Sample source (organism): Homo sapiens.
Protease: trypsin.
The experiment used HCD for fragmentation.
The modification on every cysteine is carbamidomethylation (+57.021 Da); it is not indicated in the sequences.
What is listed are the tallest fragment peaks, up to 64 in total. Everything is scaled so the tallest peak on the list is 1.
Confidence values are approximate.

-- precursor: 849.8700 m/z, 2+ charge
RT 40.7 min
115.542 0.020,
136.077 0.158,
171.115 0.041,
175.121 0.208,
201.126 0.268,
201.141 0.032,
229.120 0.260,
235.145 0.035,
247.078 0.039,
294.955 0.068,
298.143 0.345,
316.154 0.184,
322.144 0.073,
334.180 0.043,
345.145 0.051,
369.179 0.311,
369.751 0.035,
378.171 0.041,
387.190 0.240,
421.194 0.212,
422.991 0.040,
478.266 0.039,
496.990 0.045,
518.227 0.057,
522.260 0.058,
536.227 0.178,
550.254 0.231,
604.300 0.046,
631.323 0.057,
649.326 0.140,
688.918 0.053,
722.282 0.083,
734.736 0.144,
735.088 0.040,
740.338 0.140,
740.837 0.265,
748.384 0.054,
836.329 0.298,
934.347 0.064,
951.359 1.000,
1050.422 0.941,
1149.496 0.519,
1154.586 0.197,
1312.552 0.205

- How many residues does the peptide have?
  15 residues in total.

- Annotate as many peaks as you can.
  175.121 -> y(1), 421.194 -> y(3), 536.227 -> y(4), 722.282 -> y(6), 836.329 -> y(7), 951.359 -> y(8), 1050.422 -> y(9), 1149.496 -> y(10), 1312.552 -> y(11), 229.120 -> b(2), 316.154 -> b(3), 387.190 -> b(4), 550.254 -> b(5), 649.326 -> b(6), 748.384 -> b(7), 298.143 -> b(3)-H2O, 369.179 -> b(4)-H2O, 631.323 -> b(6)-H2O, 201.126 -> a(2), 522.260 -> a(5), 247.078 -> int DM, 322.144 -> int SAY, 334.180 -> int AYV, 136.077 -> imm Y

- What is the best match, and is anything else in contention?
  * DLSAYVVN[Deamidated]NADDMDR [90%]

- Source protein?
  Kinesin-like protein KIF3A (KIF3A, Q9Y496), residues 183 to 197.